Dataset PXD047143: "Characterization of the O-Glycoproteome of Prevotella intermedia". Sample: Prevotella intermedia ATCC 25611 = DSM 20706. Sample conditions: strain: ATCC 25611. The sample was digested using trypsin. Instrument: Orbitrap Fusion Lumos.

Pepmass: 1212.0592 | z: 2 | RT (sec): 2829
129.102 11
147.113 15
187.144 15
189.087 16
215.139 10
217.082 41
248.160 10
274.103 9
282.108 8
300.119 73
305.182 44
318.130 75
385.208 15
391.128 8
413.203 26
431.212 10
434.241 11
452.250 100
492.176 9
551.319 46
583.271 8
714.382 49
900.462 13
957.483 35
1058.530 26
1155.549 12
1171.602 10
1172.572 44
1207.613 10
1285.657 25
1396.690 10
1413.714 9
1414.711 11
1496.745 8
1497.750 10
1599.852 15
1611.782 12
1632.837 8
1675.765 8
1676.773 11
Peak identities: 129.102 y1-H2O | 147.113 y1 | 187.144 internal TI-CO | 189.087 a2 | 215.139 internal TI | 217.082 b2 | 248.160 y2 | 300.119 b3-H2O | 305.182 y3 | 318.130 b3 | 391.128 internal DM[Oxidation]Q | 413.203 b4-H2O | 431.212 b4 | 434.241 y4-H2O | 452.250 y4 | 551.319 y5 | 714.382 y6 | 900.462 y7 | 957.483 y8 | 1058.530 y9 | 1155.549 y10-NH3 | 1172.572 y10 | 1285.657 y11 | 1396.690 y12-NH3 | 1413.714 y12 | 1414.711 y12 13C | 1496.745 y13-CH4SO | 1497.750 y13-CH4SO 13C | 1611.782 y14-CH4SO | 1675.765 y14 | 1676.773 y14 13C
Ranked matches:
1) SETISTQ[Deamidated]DM[Oxidation]QLNTGWYVFGTK (prob. 0.65)
2) SETISTQDM[Oxidation]Q[Deamidated]LNTGWYVFGTK (prob. 0.20)
3) SETISTQDM[Oxidation]QLNTGWYVFGTK via the M+1 peak (prob. 0.10)
Measured neutral mass: 2422.104 Da